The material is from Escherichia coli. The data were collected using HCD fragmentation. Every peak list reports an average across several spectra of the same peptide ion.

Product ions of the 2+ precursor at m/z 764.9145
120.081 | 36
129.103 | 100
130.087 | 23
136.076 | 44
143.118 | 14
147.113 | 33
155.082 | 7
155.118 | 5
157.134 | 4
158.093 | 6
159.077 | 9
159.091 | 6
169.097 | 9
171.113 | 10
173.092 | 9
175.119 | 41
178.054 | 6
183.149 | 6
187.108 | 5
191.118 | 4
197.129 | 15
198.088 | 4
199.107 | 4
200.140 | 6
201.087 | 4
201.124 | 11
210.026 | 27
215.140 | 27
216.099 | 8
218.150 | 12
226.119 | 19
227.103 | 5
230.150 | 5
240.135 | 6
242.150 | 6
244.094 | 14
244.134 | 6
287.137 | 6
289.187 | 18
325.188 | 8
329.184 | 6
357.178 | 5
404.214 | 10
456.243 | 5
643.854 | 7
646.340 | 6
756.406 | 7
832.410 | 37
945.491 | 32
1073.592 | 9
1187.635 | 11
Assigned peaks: 147.113 -> y1; 218.150 -> y2; 289.187 -> y3; 404.214 -> y4; 646.340 -> y6; 832.410 -> y8; 945.491 -> y9; 1073.592 -> y10; 1187.635 -> y11; 643.854 -> y12++; 456.243 -> b4; 129.103 -> y1-H2O; 130.087 -> y1-NH3; 200.140 -> y2-H2O; 201.124 -> y2-NH3; 215.140 -> a2; 756.406 -> prec-NH3++
Best candidate: LEVNKLGEELDAAK, 99%
Molecular formula: C66H113N17O24
Monoisotopic mass: 1527.8144 Da
Matched intensity: 49%
Bonds covered: 10 of 13
Protein's organism: Escherichia coli